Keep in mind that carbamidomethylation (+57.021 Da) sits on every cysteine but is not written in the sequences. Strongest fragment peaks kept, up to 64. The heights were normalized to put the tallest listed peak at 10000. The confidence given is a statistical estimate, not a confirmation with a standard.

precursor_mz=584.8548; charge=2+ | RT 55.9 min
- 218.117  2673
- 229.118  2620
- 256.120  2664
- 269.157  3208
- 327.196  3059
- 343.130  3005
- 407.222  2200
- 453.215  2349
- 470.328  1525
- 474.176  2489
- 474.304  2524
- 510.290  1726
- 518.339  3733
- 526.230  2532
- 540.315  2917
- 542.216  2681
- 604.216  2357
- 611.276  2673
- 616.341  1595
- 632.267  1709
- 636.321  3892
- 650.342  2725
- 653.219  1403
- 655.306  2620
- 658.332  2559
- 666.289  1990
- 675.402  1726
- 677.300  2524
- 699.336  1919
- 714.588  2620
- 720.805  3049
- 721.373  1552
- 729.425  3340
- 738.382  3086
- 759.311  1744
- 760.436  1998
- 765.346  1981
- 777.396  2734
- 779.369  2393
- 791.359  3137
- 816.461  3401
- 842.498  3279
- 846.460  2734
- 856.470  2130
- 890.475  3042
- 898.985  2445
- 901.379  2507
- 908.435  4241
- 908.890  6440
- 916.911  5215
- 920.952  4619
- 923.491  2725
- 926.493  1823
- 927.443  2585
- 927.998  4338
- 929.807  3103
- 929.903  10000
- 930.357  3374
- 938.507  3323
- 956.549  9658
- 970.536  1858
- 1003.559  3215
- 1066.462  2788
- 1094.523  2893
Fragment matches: y5 616.341, y6 +L 729.425, y7 +L 842.498, y8 +N 956.549, b3 +VIN 327.196
Likeliest peptide: VINLLQAIER
Match confidence: 90%
Lower-ranked matches: none found
Molecular formula: C52H93N15O15
Precursor mass error: -2.1 ppm
Matched intensity: 11%
Cleavages seen: 4 of 9
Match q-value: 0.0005
Precursor neutral mass: 1167.695 Da
Order taken from the database: V1-I2, Q6-R10

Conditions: This one is from Arabidopsis thaliana. Experimental condition: extract: IgG bead affinity purification, in-gel tryptic digest. The sample was digested using trypsin. Measurements were performed with maXis as the instrument.